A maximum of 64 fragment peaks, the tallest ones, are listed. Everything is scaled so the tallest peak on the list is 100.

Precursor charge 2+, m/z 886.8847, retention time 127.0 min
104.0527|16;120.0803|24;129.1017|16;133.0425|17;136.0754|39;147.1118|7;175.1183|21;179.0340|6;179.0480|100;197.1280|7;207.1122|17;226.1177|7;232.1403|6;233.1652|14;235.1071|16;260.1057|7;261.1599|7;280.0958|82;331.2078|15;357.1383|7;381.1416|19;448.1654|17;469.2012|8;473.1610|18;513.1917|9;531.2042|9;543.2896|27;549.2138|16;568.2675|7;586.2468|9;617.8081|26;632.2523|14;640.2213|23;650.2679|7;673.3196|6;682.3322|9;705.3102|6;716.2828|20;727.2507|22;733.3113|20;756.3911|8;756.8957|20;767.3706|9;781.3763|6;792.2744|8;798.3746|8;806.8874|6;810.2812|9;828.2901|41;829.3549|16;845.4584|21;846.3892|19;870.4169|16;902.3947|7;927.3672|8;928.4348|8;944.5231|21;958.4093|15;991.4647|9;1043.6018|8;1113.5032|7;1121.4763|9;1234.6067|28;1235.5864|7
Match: FLDDNQIVTSSGDTTC(cam)
Conf.: near certain, 99%
PTMs: carbamidomethylation on C16
Intensity explained: 43%
Backbone bonds with an ion: 9 of 15
Protein match: Guanine nucleotide-binding protein G(I)/G(S)/G(T) subunit beta-1 (GNB1, P62873)
Location: 151-166
Species: Homo sapiens
Neutral mass: 1771.755 Da
Stretches of unproven order: F1-L2, D3-Q6, S11-D13
Explained peaks:
  120.08 imm. F
  133.04 imm. C(cam)
  179.05 y1
  233.17 a2
  261.16 b2
  280.10 y2
  381.14 y3
  473.16 int. DDNQ
  640.22 y6
  716.28 b6-NH3
  727.25 y7
  733.31 b6
  810.28 y8-H2O
  828.29 y8
  846.39 b7
  927.37 y9
  928.43 b8-NH3

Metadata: Material from Homo sapiens was analysed. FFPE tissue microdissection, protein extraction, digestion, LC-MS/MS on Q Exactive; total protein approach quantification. Fragment ions were generated by HCD.